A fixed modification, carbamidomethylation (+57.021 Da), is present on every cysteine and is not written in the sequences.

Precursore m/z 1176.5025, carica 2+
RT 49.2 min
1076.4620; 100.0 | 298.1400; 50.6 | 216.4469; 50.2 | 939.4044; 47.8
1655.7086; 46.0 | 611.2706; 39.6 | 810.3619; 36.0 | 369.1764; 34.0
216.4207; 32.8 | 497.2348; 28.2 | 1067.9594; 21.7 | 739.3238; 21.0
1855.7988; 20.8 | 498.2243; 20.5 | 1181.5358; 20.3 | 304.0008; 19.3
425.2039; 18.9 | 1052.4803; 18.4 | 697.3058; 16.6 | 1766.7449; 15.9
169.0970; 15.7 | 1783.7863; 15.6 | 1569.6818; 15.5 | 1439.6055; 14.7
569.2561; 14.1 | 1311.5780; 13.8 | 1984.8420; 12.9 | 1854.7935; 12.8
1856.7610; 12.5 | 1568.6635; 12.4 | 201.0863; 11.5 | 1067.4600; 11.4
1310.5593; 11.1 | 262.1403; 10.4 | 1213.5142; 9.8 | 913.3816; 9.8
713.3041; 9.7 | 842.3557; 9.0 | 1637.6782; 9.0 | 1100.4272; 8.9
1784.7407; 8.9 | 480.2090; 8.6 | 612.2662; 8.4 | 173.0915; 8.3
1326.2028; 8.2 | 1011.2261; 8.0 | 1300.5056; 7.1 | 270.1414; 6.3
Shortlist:
1. AEPAEAQSEEEEIEAQGEYDK - 99%
PTMs: none; Chemical formula: C97H146N24O44; Theoretical neutral mass: 2350.9925 Da; Bond coverage: 17 of 20; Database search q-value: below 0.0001; Taxon: Bos taurus; Order taken from the database: A1-E2, G17-E18, D20-K21
Peak annotations:
169.0970 int PA
173.0915 a2
201.0863 b2
262.1403 y2
270.1414 a3
298.1400 b3
369.1764 b4
425.2039 y3
480.2090 b5-H2O
497.2348 int PAEAQ
498.2243 b5
569.2561 b6
611.2706 y5
697.3058 b7
739.3238 y6
810.3619 y7
913.3816 b9
939.4044 y8
1052.4803 y9
1067.4600 y19-H2O²⁺
1067.9594 y19-NH3²⁺
1076.4620 y19²⁺
1181.5358 y10
1300.5056 b12
1310.5593 y11
1439.6055 y12
1568.6635 y13
1637.6782 y14-H2O
1655.7086 y14
1766.7449 y15-NH3
1854.7935 y16
1855.7988 y16 isotope

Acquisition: The material is from Bos taurus. Cleaved with trypsin. Acquisition details: instrument Q Exactive HF, fragmentation HCD.